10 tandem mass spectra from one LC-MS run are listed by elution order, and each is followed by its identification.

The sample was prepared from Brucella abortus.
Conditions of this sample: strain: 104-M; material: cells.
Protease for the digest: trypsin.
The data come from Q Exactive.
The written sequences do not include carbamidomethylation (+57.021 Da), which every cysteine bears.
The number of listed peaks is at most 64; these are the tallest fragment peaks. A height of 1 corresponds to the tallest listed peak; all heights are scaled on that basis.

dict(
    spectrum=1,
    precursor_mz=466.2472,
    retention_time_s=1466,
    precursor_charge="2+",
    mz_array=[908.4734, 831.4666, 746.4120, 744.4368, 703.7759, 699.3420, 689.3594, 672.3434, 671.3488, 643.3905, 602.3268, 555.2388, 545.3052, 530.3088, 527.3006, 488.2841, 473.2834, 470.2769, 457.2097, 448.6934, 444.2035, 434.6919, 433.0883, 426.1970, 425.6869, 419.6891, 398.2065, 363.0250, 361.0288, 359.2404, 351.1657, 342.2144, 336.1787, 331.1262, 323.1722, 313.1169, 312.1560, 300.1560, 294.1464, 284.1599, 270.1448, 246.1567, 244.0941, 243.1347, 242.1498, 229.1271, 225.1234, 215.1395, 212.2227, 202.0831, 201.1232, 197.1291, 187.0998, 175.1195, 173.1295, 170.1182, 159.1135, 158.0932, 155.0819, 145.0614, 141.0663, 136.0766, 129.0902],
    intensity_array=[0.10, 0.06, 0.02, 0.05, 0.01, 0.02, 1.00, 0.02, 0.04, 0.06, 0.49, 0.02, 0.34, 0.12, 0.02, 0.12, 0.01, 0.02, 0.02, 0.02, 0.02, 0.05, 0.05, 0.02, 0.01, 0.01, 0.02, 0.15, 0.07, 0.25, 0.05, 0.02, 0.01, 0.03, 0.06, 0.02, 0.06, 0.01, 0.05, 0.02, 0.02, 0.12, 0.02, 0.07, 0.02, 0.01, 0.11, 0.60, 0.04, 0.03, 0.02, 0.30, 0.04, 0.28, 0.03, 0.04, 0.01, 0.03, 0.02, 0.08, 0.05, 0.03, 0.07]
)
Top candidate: ELSGGELAR [99%]
Precursor error: +3.0 ppm
Peaks accounted for: 175.12 [y1] | 246.16 [y2] | 359.24 [y3] | 488.28 [y4] | 545.31 [y5] | 602.33 [y6] | 689.36 [y7] | 243.13 [b2] | 158.09 [y1-17] | 229.13 [y2-17] | 342.21 [y3-17] | 470.28 [y4-18] | 527.30 [y5-18] | 671.35 [y7-18] | 336.18 [y7-18^2+] | 225.12 [b2-18] | 312.16 [b3-18] | 426.20 [b5-18] | 555.24 [b6-18] | 215.14 [a2] | 145.06 [int. SG] | 173.13 [int. LS-28] | 201.12 [int. LS] | 202.08 [int. SGG] | 244.09 [int. GGE] | 300.16 [int. GEL] | 331.13 [int. SGGE]
Likely co-fragmented peptide: VSTLGQAVR (2+), giving 473.28 [y4] | 530.31 [y5] | 643.39 [y6] | 744.44 [y7] | 831.47 [y8]

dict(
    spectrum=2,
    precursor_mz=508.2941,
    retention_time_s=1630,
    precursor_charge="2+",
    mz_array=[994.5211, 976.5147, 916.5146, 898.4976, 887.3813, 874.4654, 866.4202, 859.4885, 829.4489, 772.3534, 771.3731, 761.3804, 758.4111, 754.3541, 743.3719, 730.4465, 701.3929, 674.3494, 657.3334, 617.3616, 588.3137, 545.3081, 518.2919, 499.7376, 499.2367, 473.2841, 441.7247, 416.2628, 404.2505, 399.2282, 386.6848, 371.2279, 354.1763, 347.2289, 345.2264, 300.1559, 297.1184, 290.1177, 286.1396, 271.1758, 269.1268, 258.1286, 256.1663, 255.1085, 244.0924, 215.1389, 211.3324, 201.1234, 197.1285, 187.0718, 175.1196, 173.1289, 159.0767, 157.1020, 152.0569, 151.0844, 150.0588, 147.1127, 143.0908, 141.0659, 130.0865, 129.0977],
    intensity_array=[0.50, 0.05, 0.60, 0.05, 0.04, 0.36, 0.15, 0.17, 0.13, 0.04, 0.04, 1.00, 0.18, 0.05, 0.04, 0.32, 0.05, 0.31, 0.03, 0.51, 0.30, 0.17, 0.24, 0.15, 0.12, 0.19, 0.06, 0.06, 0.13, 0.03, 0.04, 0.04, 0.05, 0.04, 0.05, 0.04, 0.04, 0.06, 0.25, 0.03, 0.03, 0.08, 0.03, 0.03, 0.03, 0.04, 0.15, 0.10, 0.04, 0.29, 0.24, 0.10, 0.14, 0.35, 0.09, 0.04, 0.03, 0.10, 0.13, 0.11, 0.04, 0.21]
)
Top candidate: VGEIVNGTVK [99%]
Precursor error: +2.6 ppm
Peaks accounted for: 147.11 [y1] | 347.23 [y3] | 404.25 [y4] | 518.29 [y5] | 617.36 [y6] | 730.45 [y7] | 859.49 [y8] | 916.51 [y9] | 286.14 [b3] | 399.23 [b4] | 130.09 [y1-17] | 898.50 [y9-18] | 371.23 [a4] | 300.16 [int. GEI]
Likely co-fragmented peptide: AALSEEQIR (2+), giving 175.12 [y1] | 256.17 [b3] | 416.26 [y3] | 545.31 [y4] | 674.35 [y5] | 761.38 [y6] | 874.47 [y7]

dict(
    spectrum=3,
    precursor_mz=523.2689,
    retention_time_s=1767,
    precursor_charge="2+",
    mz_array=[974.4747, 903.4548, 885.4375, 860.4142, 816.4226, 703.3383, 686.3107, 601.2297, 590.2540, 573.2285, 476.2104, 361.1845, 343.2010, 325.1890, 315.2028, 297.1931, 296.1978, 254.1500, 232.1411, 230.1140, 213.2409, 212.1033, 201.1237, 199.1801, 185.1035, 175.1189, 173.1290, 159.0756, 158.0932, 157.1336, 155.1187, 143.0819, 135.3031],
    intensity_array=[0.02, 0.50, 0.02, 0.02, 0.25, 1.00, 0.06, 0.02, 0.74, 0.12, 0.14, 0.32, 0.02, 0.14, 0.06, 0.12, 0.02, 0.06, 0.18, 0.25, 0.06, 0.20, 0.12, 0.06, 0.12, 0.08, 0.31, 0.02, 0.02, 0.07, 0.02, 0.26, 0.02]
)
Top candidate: AASLLNDEGR [99%]
Precursor error: +3.1 ppm
Peaks accounted for: 175.12 [y1] | 232.14 [y2] | 361.18 [y3] | 476.21 [y4] | 590.25 [y5] | 703.34 [y6] | 816.42 [y7] | 903.45 [y8] | 143.08 [b2] | 230.11 [b3] | 343.20 [b4] | 158.09 [y1-17] | 573.23 [y5-17] | 686.31 [y6-17] | 885.44 [y8-18] | 212.10 [b3-18] | 325.19 [b4-18] | 315.20 [a4] | 159.08 [int. AS] | 173.13 [int. SL-28] | 201.12 [int. SL]

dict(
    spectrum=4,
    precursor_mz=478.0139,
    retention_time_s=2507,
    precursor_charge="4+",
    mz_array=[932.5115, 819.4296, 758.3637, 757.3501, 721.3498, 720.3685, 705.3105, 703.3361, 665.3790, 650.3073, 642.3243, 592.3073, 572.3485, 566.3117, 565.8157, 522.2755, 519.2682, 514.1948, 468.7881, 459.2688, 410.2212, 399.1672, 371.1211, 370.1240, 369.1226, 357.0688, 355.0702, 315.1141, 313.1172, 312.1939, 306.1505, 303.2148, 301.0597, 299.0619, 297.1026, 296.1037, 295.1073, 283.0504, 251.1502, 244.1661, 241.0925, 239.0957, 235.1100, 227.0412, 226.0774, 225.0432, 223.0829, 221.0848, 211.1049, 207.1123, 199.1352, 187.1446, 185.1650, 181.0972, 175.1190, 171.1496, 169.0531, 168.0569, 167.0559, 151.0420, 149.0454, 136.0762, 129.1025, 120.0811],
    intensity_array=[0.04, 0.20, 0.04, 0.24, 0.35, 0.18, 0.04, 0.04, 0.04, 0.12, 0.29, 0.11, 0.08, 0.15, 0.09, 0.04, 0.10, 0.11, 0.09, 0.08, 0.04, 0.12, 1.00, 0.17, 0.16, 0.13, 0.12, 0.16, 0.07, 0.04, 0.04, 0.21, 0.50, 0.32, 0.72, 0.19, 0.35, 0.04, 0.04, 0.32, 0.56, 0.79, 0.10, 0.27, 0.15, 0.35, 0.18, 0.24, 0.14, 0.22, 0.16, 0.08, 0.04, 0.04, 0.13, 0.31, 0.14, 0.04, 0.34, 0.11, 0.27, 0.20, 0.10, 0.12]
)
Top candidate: APHIFVNPTIVQSSDKR [90%]
Precursor error: +2.5 ppm
Peaks accounted for: 175.12 [y1] | 303.21 [y2] | 592.31 [y5] | 720.37 [y6] | 819.43 [y7] | 410.22 [y7^2+] | 932.51 [y8] | 565.82 [y10^2+] | 306.15 [b3] | 566.31 [b5] | 665.38 [b6] | 703.34 [y6-17] | 120.08 [F immonium]

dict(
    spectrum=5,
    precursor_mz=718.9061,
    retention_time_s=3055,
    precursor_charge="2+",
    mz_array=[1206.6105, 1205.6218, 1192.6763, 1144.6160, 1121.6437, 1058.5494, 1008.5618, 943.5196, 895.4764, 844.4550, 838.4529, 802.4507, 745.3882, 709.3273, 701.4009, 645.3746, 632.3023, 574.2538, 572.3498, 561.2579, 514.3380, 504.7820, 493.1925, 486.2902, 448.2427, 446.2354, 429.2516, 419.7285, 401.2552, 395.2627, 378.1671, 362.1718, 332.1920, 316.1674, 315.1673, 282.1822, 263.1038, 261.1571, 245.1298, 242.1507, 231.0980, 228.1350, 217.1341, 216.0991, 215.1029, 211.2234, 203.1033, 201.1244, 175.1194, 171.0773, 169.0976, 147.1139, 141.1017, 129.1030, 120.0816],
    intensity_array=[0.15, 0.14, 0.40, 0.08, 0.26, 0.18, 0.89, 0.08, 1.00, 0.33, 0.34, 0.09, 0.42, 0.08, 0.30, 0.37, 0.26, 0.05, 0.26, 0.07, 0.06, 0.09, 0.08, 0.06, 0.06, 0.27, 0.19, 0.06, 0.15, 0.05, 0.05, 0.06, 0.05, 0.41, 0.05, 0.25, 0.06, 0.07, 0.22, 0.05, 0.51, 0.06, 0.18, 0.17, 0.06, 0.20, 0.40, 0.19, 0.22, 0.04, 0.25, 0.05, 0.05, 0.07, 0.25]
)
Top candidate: FPAILGHEGAGIVR [99%]
Precursor error: +2.8 ppm
Peaks accounted for: 175.12 [y1] | 572.35 [y6] | 701.40 [y7] | 838.45 [y8] | 419.73 [y8^2+] | 895.48 [y9] | 448.24 [y9^2+] | 1008.56 [y10] | 504.78 [y10^2+] | 1121.64 [y11] | 1192.68 [y12] | 645.37 [y13^2+] | 245.13 [b2] | 316.17 [b3] | 429.25 [b4] | 217.13 [a2] | 401.26 [a4] | 141.10 [int. PA-28] | 169.10 [int. PA] | 242.15 [int. AGI] | 282.18 [int. PAI] | 120.08 [F immonium]
Likely co-fragmented peptide: TEFDVVLADGGANK (2+), giving 147.11 [y1] | 231.10 [b2] | 261.16 [y2] | 332.19 [y3] | 378.17 [b3] | 446.24 [y5] | 493.19 [b4] | 632.30 [y7] | 745.39 [y8] | 844.46 [y9] | 943.52 [y10] | 1058.55 [y11] | 1205.62 [y12]

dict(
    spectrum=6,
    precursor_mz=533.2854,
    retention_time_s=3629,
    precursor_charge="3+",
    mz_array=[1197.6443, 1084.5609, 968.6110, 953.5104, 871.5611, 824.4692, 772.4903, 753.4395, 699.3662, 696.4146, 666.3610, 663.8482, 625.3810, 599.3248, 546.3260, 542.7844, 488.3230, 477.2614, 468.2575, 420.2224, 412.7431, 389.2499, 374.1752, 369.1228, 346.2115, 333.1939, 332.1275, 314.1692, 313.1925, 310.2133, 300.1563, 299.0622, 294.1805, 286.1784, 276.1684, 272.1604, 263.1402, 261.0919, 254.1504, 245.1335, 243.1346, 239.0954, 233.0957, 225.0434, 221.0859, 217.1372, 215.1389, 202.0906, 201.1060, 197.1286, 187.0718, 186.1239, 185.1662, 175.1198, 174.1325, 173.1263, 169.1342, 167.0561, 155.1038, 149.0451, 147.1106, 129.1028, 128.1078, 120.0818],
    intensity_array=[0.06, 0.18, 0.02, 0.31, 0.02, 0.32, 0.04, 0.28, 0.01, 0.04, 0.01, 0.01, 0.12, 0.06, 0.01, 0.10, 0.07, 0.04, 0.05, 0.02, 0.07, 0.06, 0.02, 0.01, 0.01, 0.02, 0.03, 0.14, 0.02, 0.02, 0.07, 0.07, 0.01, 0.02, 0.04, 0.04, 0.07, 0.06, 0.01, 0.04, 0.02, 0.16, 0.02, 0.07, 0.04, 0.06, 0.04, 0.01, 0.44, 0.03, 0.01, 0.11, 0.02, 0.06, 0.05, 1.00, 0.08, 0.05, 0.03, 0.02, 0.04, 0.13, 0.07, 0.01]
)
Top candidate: TVAELMEAGAHVITR [99%]
Precursor error: +3.1 ppm
Peaks accounted for: 175.12 [y1] | 276.17 [y2] | 389.25 [y3] | 488.32 [y4] | 625.38 [y5] | 313.19 [y5^2+] | 696.41 [y6] | 753.44 [y7] | 824.47 [y8] | 412.74 [y8^2+] | 953.51 [y9] | 477.26 [y9^2+] | 1084.56 [y10] | 542.78 [y10^2+] | 1197.64 [y11] | 599.32 [y11^2+] | 663.85 [y12^2+] | 699.37 [y13^2+] | 272.16 [b3] | 186.12 [y3-18^2+] | 468.26 [y9-18^2+] | 254.15 [b3-18] | 173.13 [a2] | 197.13 [int. IT-18] | 215.14 [int. IT] | 217.14 [int. LM-28] | 233.10 [int. ME-28] | 243.13 [int. EL] | 245.13 [int. LM] | 261.09 [int. ME] | 300.16 [int. VAE] | 332.13 [int. MEA] | 374.18 [int. ELM]

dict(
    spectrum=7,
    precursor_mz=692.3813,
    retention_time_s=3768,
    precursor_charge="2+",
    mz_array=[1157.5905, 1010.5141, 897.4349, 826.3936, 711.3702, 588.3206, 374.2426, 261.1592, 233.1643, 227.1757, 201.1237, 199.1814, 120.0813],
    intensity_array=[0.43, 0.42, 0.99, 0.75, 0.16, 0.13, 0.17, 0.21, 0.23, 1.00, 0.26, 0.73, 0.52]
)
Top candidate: ILFLADGSATFTK [90%]
Precursor error: +2.5 ppm
Peaks accounted for: 711.37 [y7] | 826.39 [y8] | 897.43 [y9] | 1010.51 [y10] | 1157.59 [y11] | 227.18 [b2] | 374.24 [b3] | 199.18 [a2] | 233.16 [int. LF-28] | 261.16 [int. LF] | 120.08 [F immonium]

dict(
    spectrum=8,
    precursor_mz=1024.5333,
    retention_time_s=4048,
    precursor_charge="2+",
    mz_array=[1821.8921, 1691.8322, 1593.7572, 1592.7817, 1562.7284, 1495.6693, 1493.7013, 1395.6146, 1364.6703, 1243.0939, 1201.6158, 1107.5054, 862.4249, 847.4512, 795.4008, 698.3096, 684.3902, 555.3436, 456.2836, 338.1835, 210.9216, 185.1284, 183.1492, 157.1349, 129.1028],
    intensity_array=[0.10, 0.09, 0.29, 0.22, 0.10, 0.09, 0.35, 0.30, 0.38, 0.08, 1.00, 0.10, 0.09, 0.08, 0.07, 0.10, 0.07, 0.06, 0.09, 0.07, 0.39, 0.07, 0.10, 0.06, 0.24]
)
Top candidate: KVEVVEYPELGMEAIWR [90%]
Precursor error: +3.5 ppm
Peaks accounted for: 862.42 [y7] | 1201.62 [y10] | 1364.67 [y11] | 1493.70 [y12] | 1592.78 [y13] | 1691.83 [y14] | 456.28 [b4] | 555.34 [b5] | 684.39 [b6] | 847.45 [b7] | 157.13 [int. AI-28] | 185.13 [int. AI]

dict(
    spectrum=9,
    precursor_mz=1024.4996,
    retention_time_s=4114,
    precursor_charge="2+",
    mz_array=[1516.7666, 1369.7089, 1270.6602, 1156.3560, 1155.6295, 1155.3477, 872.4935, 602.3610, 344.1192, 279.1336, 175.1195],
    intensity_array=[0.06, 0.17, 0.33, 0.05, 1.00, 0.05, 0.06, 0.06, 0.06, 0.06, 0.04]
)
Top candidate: GGNDSTFVDPWGNVVNTIR [90%]
Precursor error: +4.3 ppm
Peaks accounted for: 175.12 [y1] | 602.36 [y5] | 872.49 [y8] | 1155.63 [y10] | 1270.66 [y11] | 1369.71 [y12] | 1516.77 [y13] | 344.12 [b4]

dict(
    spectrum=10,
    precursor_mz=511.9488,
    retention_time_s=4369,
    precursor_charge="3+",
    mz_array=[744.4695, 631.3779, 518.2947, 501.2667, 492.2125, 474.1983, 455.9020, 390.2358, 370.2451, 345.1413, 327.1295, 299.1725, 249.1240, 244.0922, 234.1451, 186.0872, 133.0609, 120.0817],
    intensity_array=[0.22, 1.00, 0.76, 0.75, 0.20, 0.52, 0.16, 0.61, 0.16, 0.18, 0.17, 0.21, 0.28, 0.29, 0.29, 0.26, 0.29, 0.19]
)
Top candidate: DQTFLGQIIQGVSK [99%]
Precursor error: +3.1 ppm
Peaks accounted for: 234.15 [y2] | 390.24 [y4] | 518.29 [y5] | 631.38 [y6] | 744.47 [y7] | 244.09 [b2] | 345.14 [b3] | 492.21 [b4] | 501.27 [y5-17] | 327.13 [b3-18] | 474.20 [b4-18] | 186.09 [int. GQ] | 249.12 [int. TF] | 299.17 [int. LGQ] | 120.08 [F immonium]